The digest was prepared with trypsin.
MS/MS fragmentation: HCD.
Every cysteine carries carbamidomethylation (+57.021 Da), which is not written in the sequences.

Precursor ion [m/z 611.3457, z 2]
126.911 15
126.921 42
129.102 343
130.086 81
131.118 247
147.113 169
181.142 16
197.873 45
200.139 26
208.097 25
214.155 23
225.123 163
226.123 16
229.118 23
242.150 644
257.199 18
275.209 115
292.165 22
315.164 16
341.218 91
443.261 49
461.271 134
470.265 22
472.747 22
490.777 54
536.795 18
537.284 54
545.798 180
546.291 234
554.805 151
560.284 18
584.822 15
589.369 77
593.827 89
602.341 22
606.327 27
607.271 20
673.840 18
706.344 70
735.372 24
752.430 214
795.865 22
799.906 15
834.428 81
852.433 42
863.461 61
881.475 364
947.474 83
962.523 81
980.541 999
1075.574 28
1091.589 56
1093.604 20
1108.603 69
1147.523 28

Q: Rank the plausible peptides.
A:
  IQVEYKGEKK | firm, 99%

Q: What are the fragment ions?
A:
* 980.541 = y8
* 242.150 = b2
* 881.475 = y7
* 129.102 = y1-H2O
* 546.291 = y9-NH3^2
* 752.430 = y6
* 545.798 = y9-H2O^2
* 147.113 = y1
* 225.123 = b2-NH3
* 554.805 = y9^2
* 461.271 = y4
* 275.209 = y2
* 341.218 = b3
* 947.474 = b8
* 962.523 = y8-H2O
* 130.086 = y1-NH3
* 589.369 = y5
* 1108.603 = y9
* 863.461 = y7-H2O
* 1091.589 = y9-NH3
* 490.777 = y8^2
* 443.261 = y4-H2O
* 1075.574 = b9
* 229.118 = int(VE)
* 214.155 = a2
* 470.265 = b4
* 292.165 = int(YK)
* 602.341 = p-H2O^2
* 257.199 = y2-H2O
* 315.164 = int(KGE)

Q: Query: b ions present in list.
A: b2, b3, b4, b8 and b9.

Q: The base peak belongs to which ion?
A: m/z 980.541: y8, the last 8 residues (VEYKGEKK), charge 1+.

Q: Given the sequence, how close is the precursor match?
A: Calculated m/z 611.3455 implies an error of +0.3 ppm.